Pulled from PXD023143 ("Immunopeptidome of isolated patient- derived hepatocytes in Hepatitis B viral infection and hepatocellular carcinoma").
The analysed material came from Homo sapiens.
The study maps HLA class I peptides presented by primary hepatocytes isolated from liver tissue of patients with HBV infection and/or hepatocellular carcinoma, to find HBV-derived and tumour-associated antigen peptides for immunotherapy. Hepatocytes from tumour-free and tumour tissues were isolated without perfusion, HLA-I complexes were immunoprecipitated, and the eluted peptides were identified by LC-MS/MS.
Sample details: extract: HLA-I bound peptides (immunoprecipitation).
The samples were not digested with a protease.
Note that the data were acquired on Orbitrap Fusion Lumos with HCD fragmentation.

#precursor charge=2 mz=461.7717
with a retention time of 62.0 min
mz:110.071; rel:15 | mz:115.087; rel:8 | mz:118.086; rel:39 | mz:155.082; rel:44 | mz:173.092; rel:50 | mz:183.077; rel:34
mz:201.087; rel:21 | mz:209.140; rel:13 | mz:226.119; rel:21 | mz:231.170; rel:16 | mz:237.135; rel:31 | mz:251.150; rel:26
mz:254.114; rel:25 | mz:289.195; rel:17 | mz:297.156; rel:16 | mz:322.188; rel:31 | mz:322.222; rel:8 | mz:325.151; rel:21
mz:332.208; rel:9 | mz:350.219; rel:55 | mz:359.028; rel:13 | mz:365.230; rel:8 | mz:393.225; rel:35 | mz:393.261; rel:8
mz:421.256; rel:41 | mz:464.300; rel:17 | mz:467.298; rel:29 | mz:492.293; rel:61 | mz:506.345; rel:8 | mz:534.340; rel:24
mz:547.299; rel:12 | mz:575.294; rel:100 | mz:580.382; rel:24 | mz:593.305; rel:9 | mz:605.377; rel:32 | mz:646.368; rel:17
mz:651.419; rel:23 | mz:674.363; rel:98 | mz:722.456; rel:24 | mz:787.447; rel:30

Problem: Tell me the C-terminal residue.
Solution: V, valine.

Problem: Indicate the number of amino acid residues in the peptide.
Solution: Number of residues: 9.

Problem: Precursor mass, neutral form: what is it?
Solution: 921.529 Da, i.e. (m/z − 1.00728) × 2.

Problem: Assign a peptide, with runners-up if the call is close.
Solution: EAAAIHVLV - 99%

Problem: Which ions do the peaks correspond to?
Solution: immonium H at 110.071, y1 at 118.086, a2 at 173.092, b2-18 at 183.077, b2 at 201.087, internal HV-28 at 209.140, y2 at 231.170, internal HV at 237.135, internal IH at 251.150, b3-18 at 254.114, b6^2+ at 297.156, internal AIH at 322.188, b4-18 at 325.151, internal IHV at 350.219, internal AAIH at 393.225, internal AIHV at 421.256, y4 at 467.298, b6-18 at 575.294, y5 at 580.382, b6 at 593.305, y6 at 651.419, b7-18 at 674.363, y7 at 722.456, b8-18 at 787.447

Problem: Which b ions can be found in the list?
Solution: b2 and b6.

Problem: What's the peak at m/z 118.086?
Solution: It is y1 at m/z 118.086: the last residue (V), charge 1+.

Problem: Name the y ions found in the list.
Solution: y1, y2, y4, y5, y6 and y7.

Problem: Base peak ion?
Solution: At m/z 575.294: b6-18, corresponding to the first 6 residues (EAAAIH), charge 1+ after loss of water.